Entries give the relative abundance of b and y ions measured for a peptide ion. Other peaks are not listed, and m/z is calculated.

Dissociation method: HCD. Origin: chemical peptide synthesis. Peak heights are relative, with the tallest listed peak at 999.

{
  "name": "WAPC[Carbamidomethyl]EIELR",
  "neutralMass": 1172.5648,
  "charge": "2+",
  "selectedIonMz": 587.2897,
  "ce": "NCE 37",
  "mzs": [175.119,258.124,288.203,355.176,410.205,417.246,458.731,494.250,530.330,659.372,819.403,916.456,987.493],
  "intensities": [173,102,355,6,38,103,408,10,270,443,910,999,125],
  "label": ["y1","b2","y2","b3","y6++","y3","y7++","y8++","y4","y5","y6","y7","y8"]
}

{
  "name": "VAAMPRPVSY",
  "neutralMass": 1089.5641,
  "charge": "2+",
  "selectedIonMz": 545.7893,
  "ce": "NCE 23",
  "mzs": [171.113,182.081,242.150,269.113,359.698,373.190,411.736,425.218,455.252,460.737,465.234,470.243,496.255,621.336,626.344,718.388,723.397,822.465,849.429,909.497,920.466,991.503],
  "intensities": [269,46,397,67,62,160,6,35,19,36,20,5,20,14,23,999,4,65,153,45,451,105],
  "label": ["b2","y1","b3","y2","y6++","b4","b8++","y7++","b9++","y8++","y4","b5","y9++","y5","b6","y6","b7","b8","y7","b9","y8","y9"]
}

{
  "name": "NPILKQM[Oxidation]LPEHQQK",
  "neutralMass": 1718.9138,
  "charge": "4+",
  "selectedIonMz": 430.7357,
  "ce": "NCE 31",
  "mzs": [147.113,212.103,256.133,270.648,275.171,325.187,383.696,403.230,428.224,440.238,465.919,503.613,513.755,525.277,535.964,540.289,566.366,577.785,641.832,669.331,698.374,766.384,879.468],
  "intensities": [522,100,43,198,92,85,999,210,581,212,439,120,612,47,97,363,41,205,417,153,182,708,81],
  "label": ["y1","b2","y6+++","y4++","y2","b3","y6++","y3","y10+++","y7++","y11+++","y12+++","y8++","b13+++","y13+++","y4","b5","y9++","y10++","y5","y11++","y6","y7"]
}

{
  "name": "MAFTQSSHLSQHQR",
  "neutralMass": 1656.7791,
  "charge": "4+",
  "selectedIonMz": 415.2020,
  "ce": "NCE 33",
  "mzs": [175.119,203.085,219.114,220.622,302.495,303.178,328.167,331.506,350.153,384.709,403.202,436.885,440.236,451.201,453.239,495.230,496.755,540.271,545.753,568.295,604.300,609.782,654.824,655.327,728.358,768.411,905.470,992.502,1079.534],
  "intensities": [247,165,123,46,20,207,45,10,22,53,23,27,235,8,283,17,148,323,7,149,122,17,380,999,22,404,94,60,116],
  "label": ["y1","b2","y5+++","y3++","y7+++","y2","y5++","y8+++","b3","y6++","y10+++","y11+++","y3","b4","y7++","b13+++","y8++","y9++","b10++","y4","y10++","b11++","y11++","y5","y12++","y6","y7","y8","y9"]
}

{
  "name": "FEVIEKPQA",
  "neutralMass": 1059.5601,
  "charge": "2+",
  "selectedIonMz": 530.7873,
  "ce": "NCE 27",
  "mzs": [218.114,277.118,315.166,343.198,376.187,392.732,443.261,457.253,486.263,489.271,572.304,618.313,685.388,746.408,784.456,843.461,913.499,971.520],
  "intensities": [6,999,240,30,253,52,108,8,5,25,302,11,416,2,549,2,48,2],
  "label": ["y2","b2","y3","y6++","b3","y7++","y4","y8++","b8++","b4","y5","b5","y6","b6","y7","b7","y8","b8"]
}